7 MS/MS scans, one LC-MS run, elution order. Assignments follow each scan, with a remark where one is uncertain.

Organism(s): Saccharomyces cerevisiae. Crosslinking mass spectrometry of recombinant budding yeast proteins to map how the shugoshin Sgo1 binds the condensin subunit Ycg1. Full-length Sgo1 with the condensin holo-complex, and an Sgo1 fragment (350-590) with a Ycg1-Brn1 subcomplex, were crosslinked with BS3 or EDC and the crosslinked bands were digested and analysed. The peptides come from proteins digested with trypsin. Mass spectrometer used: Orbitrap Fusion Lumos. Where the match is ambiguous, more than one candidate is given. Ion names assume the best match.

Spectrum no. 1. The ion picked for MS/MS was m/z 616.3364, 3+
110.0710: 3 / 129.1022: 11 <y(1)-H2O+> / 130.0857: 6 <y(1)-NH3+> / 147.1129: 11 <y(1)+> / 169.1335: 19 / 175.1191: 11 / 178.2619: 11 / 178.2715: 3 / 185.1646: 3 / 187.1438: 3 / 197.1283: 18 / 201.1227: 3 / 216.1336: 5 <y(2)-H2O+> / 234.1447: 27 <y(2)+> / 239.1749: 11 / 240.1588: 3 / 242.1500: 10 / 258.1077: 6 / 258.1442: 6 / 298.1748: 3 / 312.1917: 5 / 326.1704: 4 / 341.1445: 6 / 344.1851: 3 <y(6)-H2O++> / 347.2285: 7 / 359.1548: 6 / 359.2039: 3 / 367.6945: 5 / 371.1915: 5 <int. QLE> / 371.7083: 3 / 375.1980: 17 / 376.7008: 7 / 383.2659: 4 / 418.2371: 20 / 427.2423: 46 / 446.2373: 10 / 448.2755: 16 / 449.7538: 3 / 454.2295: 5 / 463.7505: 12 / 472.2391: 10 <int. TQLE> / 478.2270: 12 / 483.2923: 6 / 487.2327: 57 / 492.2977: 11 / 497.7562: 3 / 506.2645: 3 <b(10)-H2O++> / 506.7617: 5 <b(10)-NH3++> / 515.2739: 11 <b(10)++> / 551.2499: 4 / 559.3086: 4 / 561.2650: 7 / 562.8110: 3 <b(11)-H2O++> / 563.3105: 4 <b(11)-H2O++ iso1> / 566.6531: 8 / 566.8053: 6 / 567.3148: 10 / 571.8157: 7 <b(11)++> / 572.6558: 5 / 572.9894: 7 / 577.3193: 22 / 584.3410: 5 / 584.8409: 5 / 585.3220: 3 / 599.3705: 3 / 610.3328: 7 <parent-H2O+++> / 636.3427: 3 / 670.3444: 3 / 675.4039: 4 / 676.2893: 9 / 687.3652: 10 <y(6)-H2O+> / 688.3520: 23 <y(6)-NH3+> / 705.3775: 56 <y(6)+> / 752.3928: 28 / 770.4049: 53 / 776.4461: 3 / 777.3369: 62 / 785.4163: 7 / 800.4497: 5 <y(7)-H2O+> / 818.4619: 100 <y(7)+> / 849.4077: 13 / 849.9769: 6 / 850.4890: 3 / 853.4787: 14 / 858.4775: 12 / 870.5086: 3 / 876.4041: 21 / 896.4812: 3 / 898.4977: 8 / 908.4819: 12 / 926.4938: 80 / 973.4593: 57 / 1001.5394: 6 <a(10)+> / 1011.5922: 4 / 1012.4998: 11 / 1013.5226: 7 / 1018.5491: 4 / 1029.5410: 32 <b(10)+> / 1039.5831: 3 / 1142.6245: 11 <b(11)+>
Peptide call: EGKLASLMAQLTQLESK
Match probability: 55%
Competing matches: EGKLASLMAQLQTLESK (35%)
Two adjacent residues could be the other way round.

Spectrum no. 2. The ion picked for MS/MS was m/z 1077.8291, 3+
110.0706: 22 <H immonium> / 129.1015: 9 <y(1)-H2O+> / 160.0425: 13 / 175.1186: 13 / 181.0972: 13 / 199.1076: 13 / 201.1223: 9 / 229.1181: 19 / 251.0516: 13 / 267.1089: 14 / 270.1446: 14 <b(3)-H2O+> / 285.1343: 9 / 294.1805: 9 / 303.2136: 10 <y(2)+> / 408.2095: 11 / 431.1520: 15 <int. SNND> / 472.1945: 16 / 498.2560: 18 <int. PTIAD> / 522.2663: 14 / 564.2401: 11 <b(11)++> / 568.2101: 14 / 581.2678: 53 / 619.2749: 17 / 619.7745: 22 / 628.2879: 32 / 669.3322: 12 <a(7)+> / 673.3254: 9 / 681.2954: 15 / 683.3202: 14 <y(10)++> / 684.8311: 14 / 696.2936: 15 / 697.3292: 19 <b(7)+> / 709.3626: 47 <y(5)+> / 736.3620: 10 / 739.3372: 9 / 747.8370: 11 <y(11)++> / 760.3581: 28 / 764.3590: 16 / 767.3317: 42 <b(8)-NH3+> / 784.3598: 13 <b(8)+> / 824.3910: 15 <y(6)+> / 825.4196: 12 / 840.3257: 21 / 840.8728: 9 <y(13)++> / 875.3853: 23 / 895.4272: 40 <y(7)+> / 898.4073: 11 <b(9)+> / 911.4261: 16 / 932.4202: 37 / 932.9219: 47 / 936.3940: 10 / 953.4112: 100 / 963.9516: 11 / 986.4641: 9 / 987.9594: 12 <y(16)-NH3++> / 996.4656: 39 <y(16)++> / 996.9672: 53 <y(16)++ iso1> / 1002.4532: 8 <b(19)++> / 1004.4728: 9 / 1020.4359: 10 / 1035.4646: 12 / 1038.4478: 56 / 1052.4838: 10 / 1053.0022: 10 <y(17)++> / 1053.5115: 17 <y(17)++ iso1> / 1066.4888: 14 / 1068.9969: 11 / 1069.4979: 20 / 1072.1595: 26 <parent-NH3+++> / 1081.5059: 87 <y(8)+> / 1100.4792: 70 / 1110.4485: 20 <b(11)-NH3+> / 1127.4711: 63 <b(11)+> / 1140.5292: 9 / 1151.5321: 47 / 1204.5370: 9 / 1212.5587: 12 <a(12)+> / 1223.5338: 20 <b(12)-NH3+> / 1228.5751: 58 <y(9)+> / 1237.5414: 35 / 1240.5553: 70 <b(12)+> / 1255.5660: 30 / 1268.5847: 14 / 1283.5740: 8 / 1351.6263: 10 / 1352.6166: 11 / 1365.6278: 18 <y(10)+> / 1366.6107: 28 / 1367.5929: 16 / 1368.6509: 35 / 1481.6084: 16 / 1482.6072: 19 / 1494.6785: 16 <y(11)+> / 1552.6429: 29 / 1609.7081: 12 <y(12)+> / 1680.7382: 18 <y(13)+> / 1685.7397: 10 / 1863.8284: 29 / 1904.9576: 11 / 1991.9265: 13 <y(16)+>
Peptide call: STVSANHSNNDIPTIADEHFWADNYERK
Match probability: 99%
Molecular formula: C139H203N41O49
Error: +0.0 ppm
From protein: Condensin complex subunit 2 (BRN1, P38170)
Taxon: Saccharomyces cerevisiae

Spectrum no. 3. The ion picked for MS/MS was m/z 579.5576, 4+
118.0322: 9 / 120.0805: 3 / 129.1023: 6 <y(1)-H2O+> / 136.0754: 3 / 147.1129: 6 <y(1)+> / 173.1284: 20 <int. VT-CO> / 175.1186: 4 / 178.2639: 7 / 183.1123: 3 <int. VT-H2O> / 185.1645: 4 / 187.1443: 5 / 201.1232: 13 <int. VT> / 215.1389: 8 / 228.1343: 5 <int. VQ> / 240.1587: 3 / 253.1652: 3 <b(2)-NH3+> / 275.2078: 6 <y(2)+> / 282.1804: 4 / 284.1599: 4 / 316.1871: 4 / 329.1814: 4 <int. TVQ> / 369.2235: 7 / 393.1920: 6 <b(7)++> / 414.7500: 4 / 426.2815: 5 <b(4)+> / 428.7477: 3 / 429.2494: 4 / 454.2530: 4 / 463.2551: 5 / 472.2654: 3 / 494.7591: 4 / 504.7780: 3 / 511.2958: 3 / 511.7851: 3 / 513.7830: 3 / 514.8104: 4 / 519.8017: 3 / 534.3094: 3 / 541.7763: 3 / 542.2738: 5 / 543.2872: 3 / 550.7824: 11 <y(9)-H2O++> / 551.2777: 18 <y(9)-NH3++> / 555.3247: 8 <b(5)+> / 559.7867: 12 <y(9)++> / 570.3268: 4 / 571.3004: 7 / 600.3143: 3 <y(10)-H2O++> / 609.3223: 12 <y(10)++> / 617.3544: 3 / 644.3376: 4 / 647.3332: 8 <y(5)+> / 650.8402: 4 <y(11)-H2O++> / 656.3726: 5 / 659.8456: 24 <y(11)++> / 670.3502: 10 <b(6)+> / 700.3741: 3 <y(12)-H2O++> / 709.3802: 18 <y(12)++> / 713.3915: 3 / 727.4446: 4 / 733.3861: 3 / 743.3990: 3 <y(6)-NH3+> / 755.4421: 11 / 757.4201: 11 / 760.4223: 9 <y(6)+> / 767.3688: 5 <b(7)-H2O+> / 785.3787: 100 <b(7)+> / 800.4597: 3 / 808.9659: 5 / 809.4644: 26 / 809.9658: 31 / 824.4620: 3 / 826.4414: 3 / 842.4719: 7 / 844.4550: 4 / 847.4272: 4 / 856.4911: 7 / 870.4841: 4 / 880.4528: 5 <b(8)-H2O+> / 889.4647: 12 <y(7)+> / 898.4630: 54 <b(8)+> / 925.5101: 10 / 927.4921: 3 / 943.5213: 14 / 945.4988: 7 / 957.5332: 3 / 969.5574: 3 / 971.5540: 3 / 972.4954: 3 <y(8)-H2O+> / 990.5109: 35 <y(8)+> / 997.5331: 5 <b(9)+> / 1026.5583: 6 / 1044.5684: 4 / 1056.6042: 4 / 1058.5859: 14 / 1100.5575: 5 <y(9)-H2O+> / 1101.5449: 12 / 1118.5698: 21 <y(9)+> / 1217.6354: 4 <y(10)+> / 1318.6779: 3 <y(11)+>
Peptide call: IRGVEDDLVTVQTELNEEKK
Match probability: 99%
Molecular formula: C98H167N27O37
Error: -0.1 ppm
From protein: Structural maintenance of chromosomes protein 2 (SMC2, P38989)
Taxon: Saccharomyces cerevisiae

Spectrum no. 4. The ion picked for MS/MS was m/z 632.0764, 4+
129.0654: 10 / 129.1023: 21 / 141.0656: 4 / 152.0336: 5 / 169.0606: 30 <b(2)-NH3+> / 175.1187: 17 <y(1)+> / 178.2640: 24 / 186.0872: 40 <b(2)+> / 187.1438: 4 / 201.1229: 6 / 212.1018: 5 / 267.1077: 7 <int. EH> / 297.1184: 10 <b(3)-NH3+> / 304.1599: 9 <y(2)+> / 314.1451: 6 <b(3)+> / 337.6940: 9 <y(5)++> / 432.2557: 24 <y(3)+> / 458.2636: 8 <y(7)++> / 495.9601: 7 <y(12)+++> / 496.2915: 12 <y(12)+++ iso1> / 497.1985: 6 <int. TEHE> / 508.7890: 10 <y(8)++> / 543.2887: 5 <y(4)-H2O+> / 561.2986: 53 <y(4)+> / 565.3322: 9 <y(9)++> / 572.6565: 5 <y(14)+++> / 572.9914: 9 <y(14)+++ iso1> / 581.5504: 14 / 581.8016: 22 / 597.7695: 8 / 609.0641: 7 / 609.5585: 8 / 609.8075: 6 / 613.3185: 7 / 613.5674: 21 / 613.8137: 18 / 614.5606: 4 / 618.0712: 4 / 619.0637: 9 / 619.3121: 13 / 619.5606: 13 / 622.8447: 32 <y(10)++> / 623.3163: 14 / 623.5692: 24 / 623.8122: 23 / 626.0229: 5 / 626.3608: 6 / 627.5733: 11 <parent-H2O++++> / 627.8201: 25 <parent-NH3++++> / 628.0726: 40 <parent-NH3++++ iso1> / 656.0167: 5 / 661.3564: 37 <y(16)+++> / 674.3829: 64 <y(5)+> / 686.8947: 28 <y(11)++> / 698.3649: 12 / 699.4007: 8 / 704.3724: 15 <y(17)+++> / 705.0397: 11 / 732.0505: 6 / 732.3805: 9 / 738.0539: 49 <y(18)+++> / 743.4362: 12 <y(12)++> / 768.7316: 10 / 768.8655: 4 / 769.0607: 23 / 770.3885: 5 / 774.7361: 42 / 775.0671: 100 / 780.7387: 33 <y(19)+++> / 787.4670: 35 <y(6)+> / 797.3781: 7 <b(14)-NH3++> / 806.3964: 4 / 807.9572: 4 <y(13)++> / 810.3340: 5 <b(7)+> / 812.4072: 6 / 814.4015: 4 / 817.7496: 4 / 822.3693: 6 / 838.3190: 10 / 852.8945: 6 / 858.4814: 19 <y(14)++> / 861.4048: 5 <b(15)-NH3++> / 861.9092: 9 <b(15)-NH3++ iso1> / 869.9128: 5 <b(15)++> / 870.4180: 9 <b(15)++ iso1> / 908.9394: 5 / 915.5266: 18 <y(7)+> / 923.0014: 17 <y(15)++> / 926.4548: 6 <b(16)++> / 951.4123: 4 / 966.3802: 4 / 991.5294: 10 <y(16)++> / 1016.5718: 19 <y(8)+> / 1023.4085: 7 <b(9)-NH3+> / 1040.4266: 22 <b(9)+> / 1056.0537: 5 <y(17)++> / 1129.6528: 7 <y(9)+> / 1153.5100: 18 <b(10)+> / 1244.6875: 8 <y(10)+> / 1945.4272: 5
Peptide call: GQQTEHETEIKDLTQLLEKER
Match probability: 99%
Molecular formula: C106H177N31O40
Error: -0.2 ppm
From protein: Structural maintenance of chromosomes protein 4 (SMC4, Q12267)
Taxon: Saccharomyces cerevisiae

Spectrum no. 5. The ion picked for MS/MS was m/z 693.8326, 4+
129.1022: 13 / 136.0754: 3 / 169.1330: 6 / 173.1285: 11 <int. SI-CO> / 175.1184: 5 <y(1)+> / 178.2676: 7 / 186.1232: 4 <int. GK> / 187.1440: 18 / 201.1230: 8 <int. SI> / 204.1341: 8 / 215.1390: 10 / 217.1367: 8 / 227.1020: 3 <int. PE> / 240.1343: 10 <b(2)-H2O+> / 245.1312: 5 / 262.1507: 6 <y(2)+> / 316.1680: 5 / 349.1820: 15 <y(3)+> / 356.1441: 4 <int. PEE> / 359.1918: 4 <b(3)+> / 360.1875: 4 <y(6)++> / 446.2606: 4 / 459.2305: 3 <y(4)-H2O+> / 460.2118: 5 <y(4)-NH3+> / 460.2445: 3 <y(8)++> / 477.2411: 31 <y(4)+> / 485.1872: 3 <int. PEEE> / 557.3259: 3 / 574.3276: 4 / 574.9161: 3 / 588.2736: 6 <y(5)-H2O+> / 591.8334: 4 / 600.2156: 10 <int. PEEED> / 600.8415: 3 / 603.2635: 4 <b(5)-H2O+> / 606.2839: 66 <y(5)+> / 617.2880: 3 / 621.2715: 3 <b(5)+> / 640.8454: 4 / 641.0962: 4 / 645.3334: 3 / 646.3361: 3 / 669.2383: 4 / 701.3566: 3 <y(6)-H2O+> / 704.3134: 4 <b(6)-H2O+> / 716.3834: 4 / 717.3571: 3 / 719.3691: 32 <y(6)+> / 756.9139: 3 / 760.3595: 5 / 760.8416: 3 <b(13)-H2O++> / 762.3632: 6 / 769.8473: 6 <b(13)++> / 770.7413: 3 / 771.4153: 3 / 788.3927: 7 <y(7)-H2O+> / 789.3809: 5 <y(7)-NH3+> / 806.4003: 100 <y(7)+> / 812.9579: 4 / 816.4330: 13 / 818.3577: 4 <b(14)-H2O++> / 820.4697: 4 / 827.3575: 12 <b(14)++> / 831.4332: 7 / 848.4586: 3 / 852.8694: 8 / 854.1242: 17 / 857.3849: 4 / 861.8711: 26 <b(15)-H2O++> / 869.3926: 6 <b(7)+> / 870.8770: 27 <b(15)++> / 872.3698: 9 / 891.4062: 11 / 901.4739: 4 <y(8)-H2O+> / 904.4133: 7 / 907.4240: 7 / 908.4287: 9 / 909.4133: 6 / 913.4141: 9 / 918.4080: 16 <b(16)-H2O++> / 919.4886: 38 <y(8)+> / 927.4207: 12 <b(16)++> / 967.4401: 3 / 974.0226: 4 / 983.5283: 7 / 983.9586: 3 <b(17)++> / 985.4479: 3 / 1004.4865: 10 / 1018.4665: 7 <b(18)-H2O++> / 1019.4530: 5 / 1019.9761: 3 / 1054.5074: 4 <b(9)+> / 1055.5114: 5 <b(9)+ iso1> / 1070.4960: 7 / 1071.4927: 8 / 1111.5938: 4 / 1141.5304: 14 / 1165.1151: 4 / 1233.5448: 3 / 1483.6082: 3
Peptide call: EKTMMTFGKPEEEDSILSLEQSSR
Match probability: 99%
Molecular formula: C116H190N30O44S2
Error: +0.7 ppm
From protein: Condensin complex subunit 1 (YCS4, Q06156)
Taxon: Saccharomyces cerevisiae

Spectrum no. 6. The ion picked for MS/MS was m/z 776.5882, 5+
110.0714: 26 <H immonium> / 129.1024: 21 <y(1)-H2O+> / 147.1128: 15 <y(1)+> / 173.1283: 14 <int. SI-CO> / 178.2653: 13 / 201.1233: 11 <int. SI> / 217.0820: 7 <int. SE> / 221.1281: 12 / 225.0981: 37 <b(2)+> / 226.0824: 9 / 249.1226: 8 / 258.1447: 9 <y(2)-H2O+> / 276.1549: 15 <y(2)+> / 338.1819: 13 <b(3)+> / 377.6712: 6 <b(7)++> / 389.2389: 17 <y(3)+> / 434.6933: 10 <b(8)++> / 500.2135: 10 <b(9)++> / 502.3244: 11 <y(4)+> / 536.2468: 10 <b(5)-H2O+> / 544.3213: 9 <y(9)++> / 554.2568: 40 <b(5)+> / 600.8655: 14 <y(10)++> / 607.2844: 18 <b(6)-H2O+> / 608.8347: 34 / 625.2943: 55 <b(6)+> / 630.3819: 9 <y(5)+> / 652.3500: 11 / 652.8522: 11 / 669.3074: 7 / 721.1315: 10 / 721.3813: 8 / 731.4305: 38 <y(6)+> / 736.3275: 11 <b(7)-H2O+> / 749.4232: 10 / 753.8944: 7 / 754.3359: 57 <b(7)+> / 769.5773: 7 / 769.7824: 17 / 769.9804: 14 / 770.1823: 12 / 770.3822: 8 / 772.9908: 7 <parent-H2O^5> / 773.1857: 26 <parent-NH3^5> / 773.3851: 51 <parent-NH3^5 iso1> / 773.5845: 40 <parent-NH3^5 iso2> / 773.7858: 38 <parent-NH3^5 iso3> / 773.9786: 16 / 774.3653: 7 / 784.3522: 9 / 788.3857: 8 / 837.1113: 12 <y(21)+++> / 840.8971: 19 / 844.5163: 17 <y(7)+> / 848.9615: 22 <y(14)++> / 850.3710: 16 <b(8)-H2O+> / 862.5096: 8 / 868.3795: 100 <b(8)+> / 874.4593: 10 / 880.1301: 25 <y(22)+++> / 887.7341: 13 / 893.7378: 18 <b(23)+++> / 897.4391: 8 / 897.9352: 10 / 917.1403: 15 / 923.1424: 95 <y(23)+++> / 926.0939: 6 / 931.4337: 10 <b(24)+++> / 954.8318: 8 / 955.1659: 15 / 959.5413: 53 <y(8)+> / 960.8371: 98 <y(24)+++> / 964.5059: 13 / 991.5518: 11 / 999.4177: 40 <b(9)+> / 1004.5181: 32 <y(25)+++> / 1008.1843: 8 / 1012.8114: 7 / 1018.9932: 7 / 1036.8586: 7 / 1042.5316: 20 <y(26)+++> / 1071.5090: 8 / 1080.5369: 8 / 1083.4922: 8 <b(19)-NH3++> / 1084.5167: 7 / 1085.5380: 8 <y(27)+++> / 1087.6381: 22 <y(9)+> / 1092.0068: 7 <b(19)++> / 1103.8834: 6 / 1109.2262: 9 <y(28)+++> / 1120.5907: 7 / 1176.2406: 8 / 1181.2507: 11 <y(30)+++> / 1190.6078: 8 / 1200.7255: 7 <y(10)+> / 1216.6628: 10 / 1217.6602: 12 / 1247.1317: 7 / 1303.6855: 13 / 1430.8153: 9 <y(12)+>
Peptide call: HSISEAENMLEELRGQQTEHETEIKDLTQLLEK
Match probability: 99%
Molecular formula: C163H268N46O61S
Error: +1.1 ppm
From protein: Structural maintenance of chromosomes protein 4 (SMC4, Q12267)
Taxon: Saccharomyces cerevisiae

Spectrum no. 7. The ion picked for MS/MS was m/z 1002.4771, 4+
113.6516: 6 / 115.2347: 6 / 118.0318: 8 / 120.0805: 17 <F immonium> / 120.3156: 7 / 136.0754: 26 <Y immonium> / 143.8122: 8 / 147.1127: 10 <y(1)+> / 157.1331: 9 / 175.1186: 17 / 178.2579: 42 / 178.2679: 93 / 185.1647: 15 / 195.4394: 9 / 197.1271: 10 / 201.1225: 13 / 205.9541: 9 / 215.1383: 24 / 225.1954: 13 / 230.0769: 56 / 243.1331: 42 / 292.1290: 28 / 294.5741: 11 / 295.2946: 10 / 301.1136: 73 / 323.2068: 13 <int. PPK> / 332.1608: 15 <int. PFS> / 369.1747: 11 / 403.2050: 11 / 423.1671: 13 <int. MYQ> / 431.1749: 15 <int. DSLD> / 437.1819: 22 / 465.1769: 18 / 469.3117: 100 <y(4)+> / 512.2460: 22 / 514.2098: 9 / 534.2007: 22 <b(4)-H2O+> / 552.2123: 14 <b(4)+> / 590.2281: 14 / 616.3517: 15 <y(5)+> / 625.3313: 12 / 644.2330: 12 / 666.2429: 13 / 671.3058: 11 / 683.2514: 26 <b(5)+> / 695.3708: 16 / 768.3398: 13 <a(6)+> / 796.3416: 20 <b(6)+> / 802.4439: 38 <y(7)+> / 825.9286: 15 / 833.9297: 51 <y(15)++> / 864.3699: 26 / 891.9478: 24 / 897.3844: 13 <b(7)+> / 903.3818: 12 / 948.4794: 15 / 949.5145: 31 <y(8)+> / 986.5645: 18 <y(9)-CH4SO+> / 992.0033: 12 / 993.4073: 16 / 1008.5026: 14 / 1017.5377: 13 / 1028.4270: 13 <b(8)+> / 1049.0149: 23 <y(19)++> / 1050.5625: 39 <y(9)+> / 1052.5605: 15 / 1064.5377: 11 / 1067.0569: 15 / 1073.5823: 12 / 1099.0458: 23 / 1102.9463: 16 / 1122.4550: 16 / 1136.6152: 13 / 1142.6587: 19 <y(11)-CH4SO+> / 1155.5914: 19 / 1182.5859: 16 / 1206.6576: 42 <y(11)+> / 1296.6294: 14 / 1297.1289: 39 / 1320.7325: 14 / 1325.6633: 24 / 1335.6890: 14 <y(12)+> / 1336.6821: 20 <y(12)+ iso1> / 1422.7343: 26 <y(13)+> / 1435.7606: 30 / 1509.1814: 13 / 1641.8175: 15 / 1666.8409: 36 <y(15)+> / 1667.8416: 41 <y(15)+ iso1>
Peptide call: EMYQMITMGGNAELELVDSLDPFSEGVTFSVM(ox)PPKK
Match probability: 90%
Molecular formula: C176H276N40O58S4
Error: +0.8 ppm
From protein: Structural maintenance of chromosomes protein 4 (SMC4, Q12267)
Taxon: Saccharomyces cerevisiae